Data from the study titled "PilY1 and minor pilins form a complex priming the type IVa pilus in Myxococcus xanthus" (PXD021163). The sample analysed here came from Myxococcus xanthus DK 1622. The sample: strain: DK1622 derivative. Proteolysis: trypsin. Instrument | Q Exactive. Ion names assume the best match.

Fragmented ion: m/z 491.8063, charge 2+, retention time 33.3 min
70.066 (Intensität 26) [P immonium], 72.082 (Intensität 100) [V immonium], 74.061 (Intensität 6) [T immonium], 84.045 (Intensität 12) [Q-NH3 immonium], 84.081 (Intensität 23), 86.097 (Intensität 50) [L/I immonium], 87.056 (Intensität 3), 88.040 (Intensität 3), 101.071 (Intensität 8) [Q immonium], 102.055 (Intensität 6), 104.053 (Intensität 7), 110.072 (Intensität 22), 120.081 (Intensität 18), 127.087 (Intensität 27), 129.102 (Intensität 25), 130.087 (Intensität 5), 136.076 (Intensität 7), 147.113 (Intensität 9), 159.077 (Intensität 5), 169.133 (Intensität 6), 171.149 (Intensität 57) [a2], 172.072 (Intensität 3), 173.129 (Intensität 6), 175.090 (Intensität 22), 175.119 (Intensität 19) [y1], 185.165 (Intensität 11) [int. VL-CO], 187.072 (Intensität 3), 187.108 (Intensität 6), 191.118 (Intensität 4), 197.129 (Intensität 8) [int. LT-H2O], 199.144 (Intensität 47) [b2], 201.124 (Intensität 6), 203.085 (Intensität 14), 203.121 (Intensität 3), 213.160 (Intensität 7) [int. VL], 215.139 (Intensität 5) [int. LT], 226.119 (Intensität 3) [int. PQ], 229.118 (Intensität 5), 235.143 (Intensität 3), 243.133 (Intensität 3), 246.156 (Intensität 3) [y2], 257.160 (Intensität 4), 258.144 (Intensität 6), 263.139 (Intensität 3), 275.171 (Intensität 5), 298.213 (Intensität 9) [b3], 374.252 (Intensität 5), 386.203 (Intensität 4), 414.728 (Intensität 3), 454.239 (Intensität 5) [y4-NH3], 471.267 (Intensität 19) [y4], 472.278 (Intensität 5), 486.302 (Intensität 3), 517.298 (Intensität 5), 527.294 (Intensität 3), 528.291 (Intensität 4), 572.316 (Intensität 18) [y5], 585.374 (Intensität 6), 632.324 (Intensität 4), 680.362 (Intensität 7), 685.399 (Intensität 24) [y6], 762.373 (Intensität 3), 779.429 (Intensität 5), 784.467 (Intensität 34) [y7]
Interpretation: VVVLTPQAR (prob. 0.99)
Molecular formula: C44H79N13O12
Explained intensity: 60%
Bonds covered: 6 of 8
Taxon: Myxococcus xanthus
Order taken from the database: P6-Q7